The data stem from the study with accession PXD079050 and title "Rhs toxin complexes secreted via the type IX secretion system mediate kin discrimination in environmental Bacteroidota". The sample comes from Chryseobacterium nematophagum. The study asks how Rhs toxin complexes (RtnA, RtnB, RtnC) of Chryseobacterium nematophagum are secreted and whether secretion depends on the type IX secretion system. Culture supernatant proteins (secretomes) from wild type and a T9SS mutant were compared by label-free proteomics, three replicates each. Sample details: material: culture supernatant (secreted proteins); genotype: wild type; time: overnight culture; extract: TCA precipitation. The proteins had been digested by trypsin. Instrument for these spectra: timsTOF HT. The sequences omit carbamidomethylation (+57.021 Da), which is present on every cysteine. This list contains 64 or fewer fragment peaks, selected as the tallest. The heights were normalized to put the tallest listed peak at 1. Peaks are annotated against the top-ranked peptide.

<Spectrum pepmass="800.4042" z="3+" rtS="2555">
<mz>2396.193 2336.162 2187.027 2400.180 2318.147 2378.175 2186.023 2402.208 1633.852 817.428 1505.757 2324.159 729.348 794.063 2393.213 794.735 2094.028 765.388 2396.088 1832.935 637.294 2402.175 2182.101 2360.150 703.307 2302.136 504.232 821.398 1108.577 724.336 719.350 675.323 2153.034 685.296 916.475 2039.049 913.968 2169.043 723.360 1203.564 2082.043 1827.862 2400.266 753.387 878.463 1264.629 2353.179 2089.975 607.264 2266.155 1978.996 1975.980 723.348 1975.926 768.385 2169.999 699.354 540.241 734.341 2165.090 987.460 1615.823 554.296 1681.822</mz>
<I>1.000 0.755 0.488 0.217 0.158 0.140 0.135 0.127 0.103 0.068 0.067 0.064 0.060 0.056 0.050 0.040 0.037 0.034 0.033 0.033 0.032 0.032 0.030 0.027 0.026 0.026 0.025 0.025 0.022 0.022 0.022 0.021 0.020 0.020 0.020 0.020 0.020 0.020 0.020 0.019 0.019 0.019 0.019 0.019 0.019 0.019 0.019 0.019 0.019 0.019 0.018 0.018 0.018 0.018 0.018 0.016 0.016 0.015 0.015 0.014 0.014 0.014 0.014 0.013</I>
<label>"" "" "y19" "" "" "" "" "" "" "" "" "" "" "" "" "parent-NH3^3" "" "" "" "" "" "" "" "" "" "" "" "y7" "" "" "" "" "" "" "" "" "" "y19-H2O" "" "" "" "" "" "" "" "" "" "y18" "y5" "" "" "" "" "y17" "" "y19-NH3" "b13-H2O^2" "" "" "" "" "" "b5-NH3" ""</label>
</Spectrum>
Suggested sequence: LVPNFTLDKNTGDYTITDN[+0.9840]TR
Assignment confidence: unlikely, 30%
Other candidates: LVPNFTLDKNTGDYTITDNTR[+0.9840], unlikely, 10%
Precursor neutral mass: 2398.191 Da